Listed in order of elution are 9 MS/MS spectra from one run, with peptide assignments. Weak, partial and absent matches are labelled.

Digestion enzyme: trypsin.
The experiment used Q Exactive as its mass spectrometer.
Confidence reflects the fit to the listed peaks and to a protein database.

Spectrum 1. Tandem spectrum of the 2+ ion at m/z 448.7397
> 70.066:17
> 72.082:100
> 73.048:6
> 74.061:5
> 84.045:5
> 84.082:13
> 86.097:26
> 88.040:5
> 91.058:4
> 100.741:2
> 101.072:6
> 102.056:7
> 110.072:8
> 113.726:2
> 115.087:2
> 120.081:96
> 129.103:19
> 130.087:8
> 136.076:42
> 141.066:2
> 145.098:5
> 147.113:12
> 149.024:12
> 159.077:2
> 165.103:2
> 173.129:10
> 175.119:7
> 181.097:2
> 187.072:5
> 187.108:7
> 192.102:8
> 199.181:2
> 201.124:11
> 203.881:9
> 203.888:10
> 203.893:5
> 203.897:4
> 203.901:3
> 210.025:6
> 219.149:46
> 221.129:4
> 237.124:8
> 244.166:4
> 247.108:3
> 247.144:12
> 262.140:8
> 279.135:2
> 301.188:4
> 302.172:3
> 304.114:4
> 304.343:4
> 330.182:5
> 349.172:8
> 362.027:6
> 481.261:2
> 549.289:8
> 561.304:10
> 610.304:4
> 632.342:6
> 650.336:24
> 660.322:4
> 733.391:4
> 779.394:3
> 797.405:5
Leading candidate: VFTVTSDK (confidence 0.95)
Matched intensity: 59%
Bonds covered: 6 of 7
Fragment ions:
> 70.066:17 = none
> 72.082:100 = imm. V
> 73.048:6 = none
> 74.061:5 = imm. T
> 84.045:5 = none
> 84.082:13 = imm. K-NH3
> 86.097:26 = none
> 88.040:5 = imm. D
> 91.058:4 = none
> 100.741:2 = none
> 101.072:6 = none
> 102.056:7 = none
> 110.072:8 = none
> 113.726:2 = none
> 115.087:2 = none
> 120.081:96 = imm. F
> 129.103:19 = y1-H2O
> 130.087:8 = y1-NH3
> 136.076:42 = none
> 141.066:2 = none
> 145.098:5 = none
> 147.113:12 = y1
> 149.024:12 = none
> 159.077:2 = none
> 165.103:2 = none
> 173.129:10 = TV-CO internal
> 175.119:7 = none
> 181.097:2 = none
> 187.072:5 = none
> 187.108:7 = none
> 192.102:8 = none
> 199.181:2 = none
> 201.124:11 = TV internal
> 203.881:9 = none
> 203.888:10 = none
> 203.893:5 = none
> 203.897:4 = none
> 203.901:3 = none
> 210.025:6 = none
> 219.149:46 = a2
> 221.129:4 = none
> 237.124:8 = none
> 244.166:4 = none
> 247.108:3 = none
> 247.144:12 = b2
> 262.140:8 = y2
> 279.135:2 = none
> 301.188:4 = none
> 302.172:3 = TVT internal
> 304.114:4 = TSD internal
> 304.343:4 = none
> 330.182:5 = b3-H2O
> 349.172:8 = y3
> 362.027:6 = none
> 481.261:2 = none
> 549.289:8 = y5
> 561.304:10 = none
> 610.304:4 = none
> 632.342:6 = none
> 650.336:24 = y6
> 660.322:4 = none
> 733.391:4 = none
> 779.394:3 = y7-H2O
> 797.405:5 = y7

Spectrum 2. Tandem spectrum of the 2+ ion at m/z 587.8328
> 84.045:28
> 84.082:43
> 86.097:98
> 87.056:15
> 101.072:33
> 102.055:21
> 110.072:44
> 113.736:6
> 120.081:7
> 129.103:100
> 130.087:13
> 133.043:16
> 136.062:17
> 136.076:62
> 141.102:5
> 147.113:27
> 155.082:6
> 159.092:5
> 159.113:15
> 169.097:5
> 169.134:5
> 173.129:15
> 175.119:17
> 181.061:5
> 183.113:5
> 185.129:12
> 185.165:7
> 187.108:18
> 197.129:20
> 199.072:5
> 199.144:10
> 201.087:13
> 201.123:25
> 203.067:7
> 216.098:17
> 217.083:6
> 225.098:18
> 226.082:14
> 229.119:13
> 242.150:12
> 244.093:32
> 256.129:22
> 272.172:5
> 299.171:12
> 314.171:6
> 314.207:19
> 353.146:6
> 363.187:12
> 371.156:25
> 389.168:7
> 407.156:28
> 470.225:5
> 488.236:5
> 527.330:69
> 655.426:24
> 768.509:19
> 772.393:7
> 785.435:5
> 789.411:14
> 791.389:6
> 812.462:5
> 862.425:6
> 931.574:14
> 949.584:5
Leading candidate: NEYLKPIAAR (confidence 0.80); something unlisted (confidence 0.20)
Fragment ions:
> 84.045:28 = imm. E-H2O
> 84.082:43 = imm. K-NH3
> 86.097:98 = imm. L/I
> 87.056:15 = a1
> 101.072:33 = none
> 102.055:21 = imm. E
> 110.072:44 = none
> 113.736:6 = none
> 120.081:7 = none
> 129.103:100 = none
> 130.087:13 = none
> 133.043:16 = none
> 136.062:17 = none
> 136.076:62 = imm. Y
> 141.102:5 = none
> 147.113:27 = none
> 155.082:6 = none
> 159.092:5 = none
> 159.113:15 = none
> 169.097:5 = none
> 169.134:5 = none
> 173.129:15 = none
> 175.119:17 = y1
> 181.061:5 = none
> 183.113:5 = none
> 185.129:12 = none
> 185.165:7 = none
> 187.108:18 = none
> 197.129:20 = none
> 199.072:5 = none
> 199.144:10 = none
> 201.087:13 = none
> 201.123:25 = none
> 203.067:7 = none
> 216.098:17 = a2
> 217.083:6 = none
> 225.098:18 = none
> 226.082:14 = b2-H2O
> 229.119:13 = none
> 242.150:12 = none
> 244.093:32 = b2
> 256.129:22 = none
> 272.172:5 = none
> 299.171:12 = none
> 314.171:6 = none
> 314.207:19 = none
> 353.146:6 = none
> 363.187:12 = none
> 371.156:25 = none
> 389.168:7 = none
> 407.156:28 = b3
> 470.225:5 = none
> 488.236:5 = none
> 527.330:69 = y5
> 655.426:24 = y6
> 768.509:19 = y7
> 772.393:7 = none
> 785.435:5 = none
> 789.411:14 = none
> 791.389:6 = none
> 812.462:5 = none
> 862.425:6 = none
> 931.574:14 = y8
> 949.584:5 = none

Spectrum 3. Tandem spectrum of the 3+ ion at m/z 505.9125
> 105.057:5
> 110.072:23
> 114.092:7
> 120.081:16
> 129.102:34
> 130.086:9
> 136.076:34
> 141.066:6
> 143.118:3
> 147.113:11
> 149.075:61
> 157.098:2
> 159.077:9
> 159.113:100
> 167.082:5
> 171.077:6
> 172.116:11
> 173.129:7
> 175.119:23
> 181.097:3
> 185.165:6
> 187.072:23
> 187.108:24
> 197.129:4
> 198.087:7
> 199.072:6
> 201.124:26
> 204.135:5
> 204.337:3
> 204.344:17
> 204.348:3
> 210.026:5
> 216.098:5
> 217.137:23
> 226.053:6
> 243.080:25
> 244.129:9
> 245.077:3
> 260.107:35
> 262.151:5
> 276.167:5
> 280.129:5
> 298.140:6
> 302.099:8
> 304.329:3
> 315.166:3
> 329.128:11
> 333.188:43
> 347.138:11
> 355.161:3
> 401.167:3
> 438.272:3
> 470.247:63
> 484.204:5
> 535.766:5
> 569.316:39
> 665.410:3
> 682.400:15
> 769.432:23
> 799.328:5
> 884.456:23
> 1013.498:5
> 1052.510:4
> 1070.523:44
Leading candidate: not identified

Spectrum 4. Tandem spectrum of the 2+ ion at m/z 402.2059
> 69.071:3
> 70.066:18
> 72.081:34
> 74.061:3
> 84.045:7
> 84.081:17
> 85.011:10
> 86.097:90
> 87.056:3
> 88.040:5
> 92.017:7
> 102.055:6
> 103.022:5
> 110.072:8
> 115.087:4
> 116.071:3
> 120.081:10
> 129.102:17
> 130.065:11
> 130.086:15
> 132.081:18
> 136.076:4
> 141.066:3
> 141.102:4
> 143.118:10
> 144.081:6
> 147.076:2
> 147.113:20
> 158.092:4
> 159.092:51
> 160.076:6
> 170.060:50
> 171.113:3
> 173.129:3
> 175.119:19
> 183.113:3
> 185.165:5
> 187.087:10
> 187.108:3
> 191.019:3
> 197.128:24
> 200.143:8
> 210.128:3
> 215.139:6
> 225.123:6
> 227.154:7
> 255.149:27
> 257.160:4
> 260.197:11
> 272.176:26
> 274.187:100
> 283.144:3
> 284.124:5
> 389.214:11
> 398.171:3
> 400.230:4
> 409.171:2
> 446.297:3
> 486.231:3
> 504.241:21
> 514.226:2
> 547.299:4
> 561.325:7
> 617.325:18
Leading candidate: no reliable match

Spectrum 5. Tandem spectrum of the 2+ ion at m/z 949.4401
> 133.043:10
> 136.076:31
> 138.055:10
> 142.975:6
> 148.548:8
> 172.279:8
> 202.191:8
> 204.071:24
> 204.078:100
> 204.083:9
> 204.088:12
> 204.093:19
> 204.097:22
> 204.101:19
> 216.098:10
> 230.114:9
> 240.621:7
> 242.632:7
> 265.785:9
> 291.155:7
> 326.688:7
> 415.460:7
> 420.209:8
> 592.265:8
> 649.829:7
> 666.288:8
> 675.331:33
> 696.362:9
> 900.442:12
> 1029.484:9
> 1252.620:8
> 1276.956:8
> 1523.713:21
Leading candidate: YGGPPPNWEGPAPGTGSEK (confidence 0.90)
Matched intensity: 28%
Bonds covered: 5 of 18
Fragment ions:
> 133.043:10 = none
> 136.076:31 = imm. Y
> 138.055:10 = none
> 142.975:6 = none
> 148.548:8 = none
> 172.279:8 = none
> 202.191:8 = none
> 204.071:24 = none
> 204.078:100 = none
> 204.083:9 = none
> 204.088:12 = none
> 204.093:19 = none
> 204.097:22 = none
> 204.101:19 = none
> 216.098:10 = GTG internal
> 230.114:9 = none
> 240.621:7 = none
> 242.632:7 = none
> 265.785:9 = none
> 291.155:7 = none
> 326.688:7 = none
> 415.460:7 = none
> 420.209:8 = y4
> 592.265:8 = none
> 649.829:7 = none
> 666.288:8 = b7-NH3
> 675.331:33 = y7
> 696.362:9 = none
> 900.442:12 = y10
> 1029.484:9 = y11
> 1252.620:8 = none
> 1276.956:8 = none
> 1523.713:21 = y15

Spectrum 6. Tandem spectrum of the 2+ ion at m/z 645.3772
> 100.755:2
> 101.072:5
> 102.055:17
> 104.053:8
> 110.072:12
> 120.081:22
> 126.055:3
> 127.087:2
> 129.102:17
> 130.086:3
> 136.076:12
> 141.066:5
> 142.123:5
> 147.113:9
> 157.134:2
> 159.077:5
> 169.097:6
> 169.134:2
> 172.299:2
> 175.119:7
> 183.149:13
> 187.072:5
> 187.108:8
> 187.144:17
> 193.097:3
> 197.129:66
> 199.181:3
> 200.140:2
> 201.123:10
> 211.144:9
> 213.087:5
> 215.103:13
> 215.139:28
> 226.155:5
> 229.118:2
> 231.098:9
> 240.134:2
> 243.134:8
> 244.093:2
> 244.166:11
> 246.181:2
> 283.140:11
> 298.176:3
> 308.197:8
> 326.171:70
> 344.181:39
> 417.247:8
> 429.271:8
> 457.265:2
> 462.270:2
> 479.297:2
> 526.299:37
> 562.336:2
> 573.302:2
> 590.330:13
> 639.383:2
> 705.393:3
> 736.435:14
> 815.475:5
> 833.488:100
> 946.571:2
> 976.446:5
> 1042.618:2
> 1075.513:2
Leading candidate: LTEIPPLPGQPK (confidence 0.99)
Matched intensity: 76%
Bonds covered: 8 of 11
Fragment ions:
> 100.755:2 = none
> 101.072:5 = imm. Q
> 102.055:17 = imm. E
> 104.053:8 = none
> 110.072:12 = none
> 120.081:22 = none
> 126.055:3 = none
> 127.087:2 = none
> 129.102:17 = y1-H2O
> 130.086:3 = y1-NH3
> 136.076:12 = none
> 141.066:5 = none
> 142.123:5 = none
> 147.113:9 = y1
> 157.134:2 = none
> 159.077:5 = none
> 169.097:6 = none
> 169.134:2 = none
> 172.299:2 = none
> 175.119:7 = none
> 183.149:13 = IP-CO internal
> 187.072:5 = none
> 187.108:8 = none
> 187.144:17 = a2
> 193.097:3 = none
> 197.129:66 = b2-H2O
> 199.181:3 = none
> 200.140:2 = none
> 201.123:10 = none
> 211.144:9 = IP internal
> 213.087:5 = TE-H2O internal
> 215.103:13 = none
> 215.139:28 = b2
> 226.155:5 = y2-H2O
> 229.118:2 = none
> 231.098:9 = TE internal
> 240.134:2 = none
> 243.134:8 = EI internal
> 244.093:2 = none
> 244.166:11 = y2
> 246.181:2 = none
> 283.140:11 = PGQ internal
> 298.176:3 = none
> 308.197:8 = IPP internal
> 326.171:70 = b3-H2O
> 344.181:39 = b3
> 417.247:8 = y8²⁺
> 429.271:8 = a4
> 457.265:2 = b4
> 462.270:2 = PPLPG internal
> 479.297:2 = none
> 526.299:37 = y5
> 562.336:2 = none
> 573.302:2 = none
> 590.330:13 = PPLPGQ internal
> 639.383:2 = y6
> 705.393:3 = none
> 736.435:14 = y7
> 815.475:5 = none
> 833.488:100 = y8
> 946.571:2 = y9
> 976.446:5 = none
> 1042.618:2 = none
> 1075.513:2 = none

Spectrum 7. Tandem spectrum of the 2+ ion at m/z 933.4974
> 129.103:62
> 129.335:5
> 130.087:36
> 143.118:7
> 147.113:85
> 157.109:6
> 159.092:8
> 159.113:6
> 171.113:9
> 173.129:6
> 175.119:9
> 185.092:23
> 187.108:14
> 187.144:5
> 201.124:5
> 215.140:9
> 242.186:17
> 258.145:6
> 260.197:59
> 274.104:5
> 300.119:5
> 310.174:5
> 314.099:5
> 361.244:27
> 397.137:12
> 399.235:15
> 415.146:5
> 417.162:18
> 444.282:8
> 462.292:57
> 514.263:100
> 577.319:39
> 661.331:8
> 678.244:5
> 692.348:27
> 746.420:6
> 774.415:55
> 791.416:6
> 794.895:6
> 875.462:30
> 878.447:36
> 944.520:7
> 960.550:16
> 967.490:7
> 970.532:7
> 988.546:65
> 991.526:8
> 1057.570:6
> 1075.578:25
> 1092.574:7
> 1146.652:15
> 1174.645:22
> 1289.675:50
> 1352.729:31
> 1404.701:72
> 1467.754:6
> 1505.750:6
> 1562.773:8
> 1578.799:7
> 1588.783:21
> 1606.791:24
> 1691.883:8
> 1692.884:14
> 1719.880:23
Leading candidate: (ac)-SRLDELSAYLVESTLK (confidence 0.85); something unlisted (confidence 0.15)
Matched intensity: 50%
Bonds covered: 6 of 15
Fragment ions:
> 129.103:62 = y1-H2O
> 129.335:5 = none
> 130.087:36 = y1-NH3
> 143.118:7 = none
> 147.113:85 = y1
> 157.109:6 = none
> 159.092:8 = none
> 159.113:6 = none
> 171.113:9 = none
> 173.129:6 = LS-CO internal
> 175.119:9 = none
> 185.092:23 = none
> 187.108:14 = none
> 187.144:5 = TL-CO internal
> 201.124:5 = LS internal
> 215.140:9 = TL internal
> 242.186:17 = y2-H2O
> 258.145:6 = none
> 260.197:59 = y2
> 274.104:5 = none
> 300.119:5 = none
> 310.174:5 = none
> 314.099:5 = none
> 361.244:27 = y3
> 397.137:12 = none
> 399.235:15 = b3
> 415.146:5 = none
> 417.162:18 = none
> 444.282:8 = none
> 462.292:57 = none
> 514.263:100 = b4
> 577.319:39 = y5
> 661.331:8 = none
> 678.244:5 = none
> 692.348:27 = none
> 746.420:6 = none
> 774.415:55 = none
> 791.416:6 = none
> 794.895:6 = b14-H2O²⁺
> 875.462:30 = none
> 878.447:36 = none
> 944.520:7 = none
> 960.550:16 = none
> 967.490:7 = none
> 970.532:7 = none
> 988.546:65 = none
> 991.526:8 = none
> 1057.570:6 = none
> 1075.578:25 = none
> 1092.574:7 = none
> 1146.652:15 = none
> 1174.645:22 = none
> 1289.675:50 = b11
> 1352.729:31 = y12
> 1404.701:72 = none
> 1467.754:6 = y13
> 1505.750:6 = b13
> 1562.773:8 = none
> 1578.799:7 = a14
> 1588.783:21 = b14-H2O
> 1606.791:24 = b14
> 1691.883:8 = a15
> 1692.884:14 = a15+i
> 1719.880:23 = b15

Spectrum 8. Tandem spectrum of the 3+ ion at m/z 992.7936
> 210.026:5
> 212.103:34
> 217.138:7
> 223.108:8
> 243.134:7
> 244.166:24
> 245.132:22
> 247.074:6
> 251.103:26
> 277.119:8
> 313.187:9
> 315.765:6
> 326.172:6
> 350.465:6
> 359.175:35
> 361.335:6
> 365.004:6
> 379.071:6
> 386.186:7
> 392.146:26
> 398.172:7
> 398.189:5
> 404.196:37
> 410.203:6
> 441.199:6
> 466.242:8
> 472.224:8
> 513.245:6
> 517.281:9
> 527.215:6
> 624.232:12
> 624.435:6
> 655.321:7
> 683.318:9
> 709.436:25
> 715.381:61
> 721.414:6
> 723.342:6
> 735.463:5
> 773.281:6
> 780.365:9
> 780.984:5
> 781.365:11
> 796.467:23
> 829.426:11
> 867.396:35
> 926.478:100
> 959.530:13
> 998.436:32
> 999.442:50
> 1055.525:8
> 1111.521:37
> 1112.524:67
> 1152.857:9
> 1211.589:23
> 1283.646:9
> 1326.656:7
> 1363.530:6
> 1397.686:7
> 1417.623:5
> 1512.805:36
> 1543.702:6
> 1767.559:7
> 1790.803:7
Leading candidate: AQIFDIHVMDINYDDMEPNPTLC(cam)PK (confidence 0.90)
Matched intensity: 31%
Bonds covered: 11 of 24
Fragment ions:
> 210.026:5 = none
> 212.103:34 = none
> 217.138:7 = none
> 223.108:8 = none
> 243.134:7 = none
> 244.166:24 = y2
> 245.132:22 = none
> 247.074:6 = none
> 251.103:26 = none
> 277.119:8 = none
> 313.187:9 = b3
> 315.765:6 = none
> 326.172:6 = none
> 350.465:6 = none
> 359.175:35 = none
> 361.335:6 = none
> 365.004:6 = none
> 379.071:6 = none
> 386.186:7 = y3-H2O
> 392.146:26 = none
> 398.172:7 = none
> 398.189:5 = none
> 404.196:37 = y3
> 410.203:6 = PNPT internal
> 441.199:6 = none
> 466.242:8 = none
> 472.224:8 = PTLC(cam) internal
> 513.245:6 = FDIH internal
> 517.281:9 = y4
> 527.215:6 = none
> 624.232:12 = none
> 624.435:6 = none
> 655.321:7 = none
> 683.318:9 = PNPTLC(cam) internal
> 709.436:25 = none
> 715.381:61 = y6
> 721.414:6 = none
> 723.342:6 = none
> 735.463:5 = none
> 773.281:6 = none
> 780.365:9 = none
> 780.984:5 = none
> 781.365:11 = none
> 796.467:23 = none
> 829.426:11 = y7
> 867.396:35 = none
> 926.478:100 = y8
> 959.530:13 = none
> 998.436:32 = none
> 999.442:50 = none
> 1055.525:8 = b9
> 1111.521:37 = none
> 1112.524:67 = none
> 1152.857:9 = none
> 1211.589:23 = none
> 1283.646:9 = b11
> 1326.656:7 = none
> 1363.530:6 = none
> 1397.686:7 = b12
> 1417.623:5 = none
> 1512.805:36 = none
> 1543.702:6 = none
> 1767.559:7 = none
> 1790.803:7 = b15

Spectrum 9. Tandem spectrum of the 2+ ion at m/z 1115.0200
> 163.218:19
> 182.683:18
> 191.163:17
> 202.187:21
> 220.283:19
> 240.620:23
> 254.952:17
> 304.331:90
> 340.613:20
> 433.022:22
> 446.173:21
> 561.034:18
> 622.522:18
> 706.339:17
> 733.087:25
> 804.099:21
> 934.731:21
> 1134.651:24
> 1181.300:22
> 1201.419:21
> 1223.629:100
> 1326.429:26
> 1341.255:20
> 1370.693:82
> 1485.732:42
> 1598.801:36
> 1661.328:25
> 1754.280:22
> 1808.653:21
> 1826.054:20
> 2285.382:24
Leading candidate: unidentified